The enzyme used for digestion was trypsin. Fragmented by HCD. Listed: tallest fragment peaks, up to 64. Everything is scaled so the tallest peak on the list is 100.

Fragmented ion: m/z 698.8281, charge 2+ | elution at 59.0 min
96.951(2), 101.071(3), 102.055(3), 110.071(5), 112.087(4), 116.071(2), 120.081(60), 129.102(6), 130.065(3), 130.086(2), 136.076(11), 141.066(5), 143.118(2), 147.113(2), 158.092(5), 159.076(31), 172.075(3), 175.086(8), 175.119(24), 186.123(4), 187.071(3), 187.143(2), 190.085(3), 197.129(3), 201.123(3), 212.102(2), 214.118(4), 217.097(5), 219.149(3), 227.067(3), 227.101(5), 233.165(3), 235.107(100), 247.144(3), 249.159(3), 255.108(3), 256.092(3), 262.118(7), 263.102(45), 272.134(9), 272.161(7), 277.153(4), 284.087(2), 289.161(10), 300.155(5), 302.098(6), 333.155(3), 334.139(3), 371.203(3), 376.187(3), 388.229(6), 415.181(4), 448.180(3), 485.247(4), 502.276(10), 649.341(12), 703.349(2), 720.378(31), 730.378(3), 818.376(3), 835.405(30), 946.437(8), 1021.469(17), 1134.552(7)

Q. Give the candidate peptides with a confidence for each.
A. DFLE(+57.02)DAFNVNR 90%

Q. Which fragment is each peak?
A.
235.11 → a2
120.08 → imm F
263.10 → b2
720.38 → y6
159.08 → DA-CO internal
835.41 → y7
175.12 → y1
1021.47 → y8
649.34 → y5
289.16 → y2
502.28 → y4
272.13 → y2-NH3
272.16 → LE(+57.02)-CO internal
262.12 → FN internal
1134.55 → y9
302.10 → E(+57.02)D internal
388.23 → y3
158.09 → y1-NH3
300.16 → LE(+57.02) internal
485.25 → y4-NH3
186.12 → NV-CO internal
214.12 → NV internal
112.09 → imm R-NH3
415.18 → LE(+57.02)D internal
448.18 → DAFN internal
376.19 → b3
334.14 → DAF internal
818.38 → y7-NH3
333.16 → AFN internal
187.07 → DA internal
371.20 → y3-NH3
703.35 → y6-NH3
284.09 → E(+57.02)D-H2O internal

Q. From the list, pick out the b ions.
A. b2 and b3.

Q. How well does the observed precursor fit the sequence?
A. Theoretical m/z 698.8282; mass error -0.2 ppm.